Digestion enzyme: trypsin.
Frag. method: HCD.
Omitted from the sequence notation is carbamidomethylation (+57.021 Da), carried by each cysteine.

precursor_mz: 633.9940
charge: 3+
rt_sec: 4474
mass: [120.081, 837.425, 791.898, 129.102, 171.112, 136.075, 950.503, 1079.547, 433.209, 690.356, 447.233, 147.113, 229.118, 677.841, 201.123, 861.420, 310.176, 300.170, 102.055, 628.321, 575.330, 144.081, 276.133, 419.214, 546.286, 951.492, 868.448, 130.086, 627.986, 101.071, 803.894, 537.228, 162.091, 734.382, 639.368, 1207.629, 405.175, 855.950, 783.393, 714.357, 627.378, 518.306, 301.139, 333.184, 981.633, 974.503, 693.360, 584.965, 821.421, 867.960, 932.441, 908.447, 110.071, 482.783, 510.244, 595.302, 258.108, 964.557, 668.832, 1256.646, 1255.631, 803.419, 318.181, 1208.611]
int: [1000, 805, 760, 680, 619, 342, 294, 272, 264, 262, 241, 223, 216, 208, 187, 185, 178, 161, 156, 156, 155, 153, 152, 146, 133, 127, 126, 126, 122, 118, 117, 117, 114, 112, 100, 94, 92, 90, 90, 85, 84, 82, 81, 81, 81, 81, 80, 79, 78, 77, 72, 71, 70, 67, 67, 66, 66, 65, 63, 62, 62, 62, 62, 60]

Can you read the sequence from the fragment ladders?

The precursor sits at m/z 633.9940 with charge 3+, so the neutral mass is 1898.960 Da.

The y ladder begins at 19.018 (water plus a proton) and is read from the C-terminus:
y1 147.113: +128.095 = K
y2 310.176: +163.063 = Y
y3 447.233: +137.057 = H
y4 575.330: +128.097 = K
y5 690.356: +115.026 = D
y6 837.425: +147.069 = F
y7 950.503: +113.078 = L/I
y8 1079.547: +129.044 = E
From the final y ion to the whole peptide (MH+): 820.42 = a gap that this step does not resolve

For the b series, read from the N-terminus and start from a proton (1.007):
b ion 318.181: +317.174 = a gap that this step does not resolve
b ion 433.209: +115.028 = D
b ion 546.286: +113.077 = L/I
b ion 693.360: +147.074 = F
b ion 821.421: +128.061 = Q

Sequence with mass gaps: [317.174]DLFQELFDKHYK. L is written for L/I.

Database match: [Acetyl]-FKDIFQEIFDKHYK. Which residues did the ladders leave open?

- [Acetyl]-FK: calculated 317.174, observed 317.174
The whole peptide comes to 1898.957 Da, against 1898.960 measured.

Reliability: 0.99
Labelled peaks:
- 120.081: imm F
- 837.425: y6
- 791.898: y12(2+)
- 129.102: y1-H2O
- 136.075: imm Y
- 950.503: y7
- 1079.547: y8
- 433.209: b3
- 690.356: y5
- 447.233: y3
- 147.113: y1
- 229.118: internal DI
- 677.841: y10(2+)
- 201.123: internal DI-CO
- 310.176: y2
- 300.170: b2-H2O
- 102.055: imm E
- 628.321: precursor-NH3(3+)
- 575.330: y4
- 276.133: internal FQ
- 419.214: y6(2+)
- 546.286: b4
- 130.086: y1-NH3
- 627.986: precursor-H2O(3+)
- 101.071: imm Q
- 162.091: a1
- 734.382: y11(2+)
- 405.175: internal FQE
- 855.950: y13(2+)
- 783.393: y12-NH3(2+)
- 693.360: b5
- 821.421: b6
- 932.441: b7-H2O
- 110.071: imm H
- 595.302: y9-H2O(2+)
- 258.108: internal QE
- 668.832: y10-H2O(2+)
- 803.419: b6-H2O
- 318.181: b2